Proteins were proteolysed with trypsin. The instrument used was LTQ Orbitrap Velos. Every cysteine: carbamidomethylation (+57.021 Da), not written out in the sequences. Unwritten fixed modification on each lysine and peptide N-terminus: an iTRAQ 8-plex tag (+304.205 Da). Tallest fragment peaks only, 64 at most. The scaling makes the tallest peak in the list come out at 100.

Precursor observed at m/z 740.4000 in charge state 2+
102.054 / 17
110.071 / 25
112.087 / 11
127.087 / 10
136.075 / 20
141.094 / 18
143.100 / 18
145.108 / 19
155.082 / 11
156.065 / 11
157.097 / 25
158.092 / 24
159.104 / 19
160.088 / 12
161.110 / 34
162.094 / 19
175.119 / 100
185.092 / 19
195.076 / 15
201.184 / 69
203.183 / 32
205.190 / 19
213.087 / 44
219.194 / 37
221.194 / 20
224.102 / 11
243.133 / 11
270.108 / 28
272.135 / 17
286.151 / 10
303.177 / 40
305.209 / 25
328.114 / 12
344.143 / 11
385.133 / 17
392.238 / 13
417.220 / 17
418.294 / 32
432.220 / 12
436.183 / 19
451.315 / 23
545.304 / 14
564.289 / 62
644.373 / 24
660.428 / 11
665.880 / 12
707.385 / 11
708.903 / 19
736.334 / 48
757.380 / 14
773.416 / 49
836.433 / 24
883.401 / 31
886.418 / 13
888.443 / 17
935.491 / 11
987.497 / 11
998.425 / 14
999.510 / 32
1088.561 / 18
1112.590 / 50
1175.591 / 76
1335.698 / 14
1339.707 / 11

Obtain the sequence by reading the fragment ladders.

With m/z 740.4000 and charge 2+, the precursor has a neutral mass of 1478.785 Da.

Take water plus a proton (19.018) as the start and read the y series from the C-terminus:
y1 175.119: +156.101 = R
y? 303.177: +128.058 = possibly Q, or A + G
y? 432.220: +129.043 = E
y? 545.304: +113.084 = L/I
y? 644.373: +99.069 = V
y? 773.416: +129.043 = E
y? 888.443: +115.027 = D
y? 1088.561: +200.118 = possibly L/I + S, or T + V
Step from the last y ion to MH+: 391.23 = S with the terminal +304.21

We read the b series from the N-terminus, starting from a proton (1.007):
b? 707.385: +706.378 = a gap that this step does not resolve
b? 836.433: +129.048 = E
b? 935.491: +99.058 = V

Together the steps give S[gap 200.118]DEVLE[gap 128.058]R, with each open stretch written as its mass. Leu and Ile weigh the same, so both are written L.

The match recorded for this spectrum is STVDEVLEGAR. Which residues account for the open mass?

TV accounts for the 200.118 gap (calc. 200.116).
GA accounts for the 128.058 gap (calc. 128.059).
Peptide mass: 1478.788 Da (calculated).

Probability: 99%
Interpreted peaks: 102.054 immonium E, 112.087 immonium R-17, 158.092 y1-17, 175.119 y1, 286.151 y3-17, 303.177 y3, 344.143 internal-VDE, 432.220 y4, 545.304 y5, 644.373 y6, 707.385 b4, 773.416 y7, 836.433 b5, 888.443 y8, 935.491 b6, 1088.561 y10